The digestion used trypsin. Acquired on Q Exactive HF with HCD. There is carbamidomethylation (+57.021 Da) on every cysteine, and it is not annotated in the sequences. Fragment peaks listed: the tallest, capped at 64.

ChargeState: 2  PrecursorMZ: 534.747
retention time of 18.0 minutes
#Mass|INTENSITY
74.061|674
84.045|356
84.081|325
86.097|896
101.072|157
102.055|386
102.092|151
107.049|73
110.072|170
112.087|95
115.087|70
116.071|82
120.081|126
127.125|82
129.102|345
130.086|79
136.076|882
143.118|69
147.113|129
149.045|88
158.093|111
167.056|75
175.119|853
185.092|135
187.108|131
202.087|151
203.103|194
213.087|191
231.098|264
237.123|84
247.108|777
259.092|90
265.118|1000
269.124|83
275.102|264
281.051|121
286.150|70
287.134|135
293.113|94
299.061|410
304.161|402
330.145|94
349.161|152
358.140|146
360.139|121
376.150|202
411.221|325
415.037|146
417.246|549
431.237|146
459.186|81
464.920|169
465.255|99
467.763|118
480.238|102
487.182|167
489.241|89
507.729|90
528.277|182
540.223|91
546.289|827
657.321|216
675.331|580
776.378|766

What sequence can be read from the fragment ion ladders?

The 2+ precursor at m/z 534.747 corresponds to a neutral mass of 1067.479 Da.

The y series goes from the C-terminus, and its starting value is water plus a proton (19.018):
y1 175.119: +156.101 = R
y2 304.161: +129.042 = E
y3 417.246: +113.085 = L/I
y4 546.289: +129.043 = E
y5 675.331: +129.042 = E
y6 776.378: +101.047 = T
MH+ exceeds the last y ion by 292.11, corresponding to maybe E + Y; order not shown

From these steps alone: [292.11 Da]TEELER. I and L are not distinguished.

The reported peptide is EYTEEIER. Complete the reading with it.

292.11 Da is EY, whose residues add up to 292.106.
The peptide's calculated mass is 1067.477 Da.

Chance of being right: 99%
Labelled peaks: 175.119 -> y1+, 304.161 -> y2+, 417.246 -> y3+, 546.289 -> y4+, 675.331 -> y5+, 776.378 -> y6+, 293.113 -> b2+, 158.093 -> y1-NH3+, 286.150 -> y2-H2O+, 287.134 -> y2-NH3+, 528.277 -> y4-H2O+, 657.321 -> y5-H2O+, 275.102 -> b2-H2O+, 376.150 -> b3-H2O+, 102.055 -> a1+, 265.118 -> a2+, 203.103 -> internal TE-CO, 213.087 -> internal TE-H2O, 231.098 -> internal TE, 259.092 -> internal EE, 360.139 -> internal TEE, 74.061 -> imm. T, 84.045 -> imm. E-H2O, 86.097 -> imm. L/I, 112.087 -> imm. R-NH3, 136.076 -> imm. Y